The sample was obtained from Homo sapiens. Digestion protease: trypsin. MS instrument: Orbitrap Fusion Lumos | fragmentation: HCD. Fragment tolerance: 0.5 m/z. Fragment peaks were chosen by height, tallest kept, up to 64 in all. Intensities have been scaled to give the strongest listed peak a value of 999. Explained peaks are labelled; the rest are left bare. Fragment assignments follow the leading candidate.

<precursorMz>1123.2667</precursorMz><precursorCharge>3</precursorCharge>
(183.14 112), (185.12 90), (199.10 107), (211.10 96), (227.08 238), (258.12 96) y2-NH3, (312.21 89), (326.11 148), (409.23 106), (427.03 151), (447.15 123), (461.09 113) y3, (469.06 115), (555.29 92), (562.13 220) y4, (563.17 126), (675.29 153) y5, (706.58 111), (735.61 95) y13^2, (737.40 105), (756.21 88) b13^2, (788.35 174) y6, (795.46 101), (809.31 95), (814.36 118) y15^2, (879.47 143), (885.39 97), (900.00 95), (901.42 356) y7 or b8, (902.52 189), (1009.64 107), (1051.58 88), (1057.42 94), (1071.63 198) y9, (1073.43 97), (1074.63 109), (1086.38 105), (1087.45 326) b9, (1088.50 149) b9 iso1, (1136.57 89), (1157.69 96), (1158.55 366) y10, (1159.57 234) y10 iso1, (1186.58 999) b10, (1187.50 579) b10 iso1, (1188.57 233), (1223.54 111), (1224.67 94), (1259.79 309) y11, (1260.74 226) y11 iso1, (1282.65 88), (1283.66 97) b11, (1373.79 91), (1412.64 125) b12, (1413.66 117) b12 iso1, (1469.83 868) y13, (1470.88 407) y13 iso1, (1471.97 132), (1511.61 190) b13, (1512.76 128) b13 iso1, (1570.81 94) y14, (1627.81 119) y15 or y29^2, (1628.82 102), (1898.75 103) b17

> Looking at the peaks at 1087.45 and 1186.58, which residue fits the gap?
Gap 99.13: valine (V), residue mass 99.07.

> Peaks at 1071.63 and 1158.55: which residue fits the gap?
The match is serine (S): gap 86.92, residue mass 87.03.

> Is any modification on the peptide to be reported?
No reportable modification.

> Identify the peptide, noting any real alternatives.
LGMAPFHFWVPEVTQGTPLTSGLLLLTWQK (confidence 0.99)

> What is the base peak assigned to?
Ion b10 is the peak at m/z 1186.58: the first 10 residues (LGMAPFHFWV), charge 1+.

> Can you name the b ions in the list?
b9, b10, b11, b12, b13 and b17.

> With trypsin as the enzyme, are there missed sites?
Missed sites: 0.